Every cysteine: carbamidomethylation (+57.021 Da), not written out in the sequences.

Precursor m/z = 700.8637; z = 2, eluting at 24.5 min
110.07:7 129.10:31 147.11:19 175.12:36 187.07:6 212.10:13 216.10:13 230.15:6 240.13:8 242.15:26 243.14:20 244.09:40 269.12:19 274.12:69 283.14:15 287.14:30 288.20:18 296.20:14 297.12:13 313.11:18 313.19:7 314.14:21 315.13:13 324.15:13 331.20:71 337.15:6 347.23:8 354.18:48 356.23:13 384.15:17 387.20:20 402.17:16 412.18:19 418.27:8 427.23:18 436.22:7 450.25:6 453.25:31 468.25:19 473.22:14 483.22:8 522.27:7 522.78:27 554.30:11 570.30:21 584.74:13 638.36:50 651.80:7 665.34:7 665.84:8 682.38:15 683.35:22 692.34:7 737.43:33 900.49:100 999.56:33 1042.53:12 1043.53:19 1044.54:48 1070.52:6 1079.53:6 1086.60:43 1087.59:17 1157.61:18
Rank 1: AN[Deamidated]GASVYVGIHPSK (almost certain)
Molecular formula: C62H97N17O20; Monoisotopic mass: 1399.7096 Da; Share of listed intensity explained: 44%; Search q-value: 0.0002; Protein match: KOW domain-containing protein (PSYICH_LOCUS10398, A0A9P0CZF2); Location: 90-103; Species: Psylliodes chrysocephalus; Precursor neutral mass: 1399.713 Da
Peak annotations:
110.07: imm. H
129.10: y1-H2O
147.11: y1
187.07: b2
216.10: a3
244.09: b3
287.14: a4
297.12: b4-H2O
313.19: y3-H2O
315.13: b4
331.20: y3
384.15: b5-H2O
450.25: y4-H2O
468.25: y4
483.22: b6-H2O
638.36: y6
665.34: y13++
665.84: y13++ M+1
737.43: y7
900.49: y8
999.56: y9
1042.53: a11
1070.52: b11
1086.60: y10

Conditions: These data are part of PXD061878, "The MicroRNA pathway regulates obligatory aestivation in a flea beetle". Source species: Psylliodes chrysocephalus. Experimental condition: material: whole body, adult females (pool of 4). Digested with trypsin. Spectra from Q Exactive, fragmentation method HCD.